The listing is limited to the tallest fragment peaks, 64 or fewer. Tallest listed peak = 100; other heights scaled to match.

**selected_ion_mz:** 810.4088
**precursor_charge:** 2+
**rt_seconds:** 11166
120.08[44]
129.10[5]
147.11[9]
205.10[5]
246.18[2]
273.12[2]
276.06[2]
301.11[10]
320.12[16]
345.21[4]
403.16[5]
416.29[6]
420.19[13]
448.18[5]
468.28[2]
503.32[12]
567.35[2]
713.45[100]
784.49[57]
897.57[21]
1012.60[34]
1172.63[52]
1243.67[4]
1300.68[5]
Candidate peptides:
1) FGDGAC(cam)DLAPLSGLVK [almost certain, 99%]
Modifications: carbamidomethylation on C6; Elemental formula: C71H114N18O23S; Calculated monoisotopic mass: 1618.8025 Da; Mass error: +0.3 ppm; Bond coverage: 12 of 15; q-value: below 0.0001; Order not shown by the fragments: F1-G2, P10-L11, G13-L14
Marked peaks: 147.11: y1, 246.18: y2, 416.29: y4, 503.32: y5, 713.45: y7, 784.49: y8, 897.57: y9, 1012.60: y10, 1172.63: y11, 1243.67: y12, 1300.68: y13, 205.10: b2, 320.12: b3, 448.18: b5, 129.10: y1-H2O, 420.19: a5, 276.06: int. C(cam)D, 301.11: int. GDGA, 468.28: int. PLSGL, 567.35: int. PLSGLV, 120.08: Imm-F

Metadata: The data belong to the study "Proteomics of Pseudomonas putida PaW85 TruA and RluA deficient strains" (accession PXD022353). Biological source: Pseudomonas putida KT2440. The proteins had been digested by trypsin. The spectra were recorded on LTQ Orbitrap XL.